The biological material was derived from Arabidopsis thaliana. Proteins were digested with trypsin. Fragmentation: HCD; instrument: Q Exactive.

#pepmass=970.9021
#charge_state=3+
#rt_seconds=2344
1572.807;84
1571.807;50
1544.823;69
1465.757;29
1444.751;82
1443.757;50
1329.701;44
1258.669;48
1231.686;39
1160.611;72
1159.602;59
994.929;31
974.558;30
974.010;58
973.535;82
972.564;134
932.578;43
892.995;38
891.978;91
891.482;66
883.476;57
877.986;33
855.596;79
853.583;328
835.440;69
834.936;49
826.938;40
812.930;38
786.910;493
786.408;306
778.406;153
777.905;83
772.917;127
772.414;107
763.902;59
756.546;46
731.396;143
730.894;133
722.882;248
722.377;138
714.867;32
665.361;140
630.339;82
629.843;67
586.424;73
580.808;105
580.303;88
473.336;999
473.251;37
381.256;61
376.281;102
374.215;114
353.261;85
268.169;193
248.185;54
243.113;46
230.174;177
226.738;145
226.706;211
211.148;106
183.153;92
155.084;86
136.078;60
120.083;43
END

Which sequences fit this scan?
1) (tmt)-LREESEGEVANQPLYLPGLIPK(tmt) - almost certain

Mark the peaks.
136.078 imm. Y | 155.084 internal-PG | 183.153 internal-PL-CO | 211.148 internal-PL | 230.174 whole tag | 243.113 internal-NQ | 268.169 internal-LPG | 374.215 internal-PLY | 376.281 y1 | 381.256 internal-LPGL | 473.336 y2 | 580.303 b8 2+ | 580.808 b8 2+ 13C | 586.424 y3 | 629.843 b9 2+ | 630.339 b9 2+ 13C | 665.361 b10 2+ | 722.377 b11 2+ | 777.905 b12-NH3 2+ | 778.406 b12-NH3 2+ 13C | 786.408 b12 2+ | 786.910 b12 2+ 13C | 834.936 b13 2+ | 835.440 b13 2+ 13C | 853.583 y6 | 891.482 b14 2+ | 891.978 b14 2+ 13C | 973.535 b6 | 1159.602 b8 | 1160.611 b8 13C | 1258.669 b9 | 1329.701 b10 | 1443.757 b11 | 1444.751 b11 13C | 1571.807 b12 | 1572.807 b12 13C

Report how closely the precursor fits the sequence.
Against the calculated m/z of 970.8829, the error is +19.8 ppm.

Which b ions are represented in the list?
b6, b8, b9, b10, b11, b12, b13 and b14.

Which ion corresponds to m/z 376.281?
m/z 376.281, ion y1, the last residue (K), charge 1+.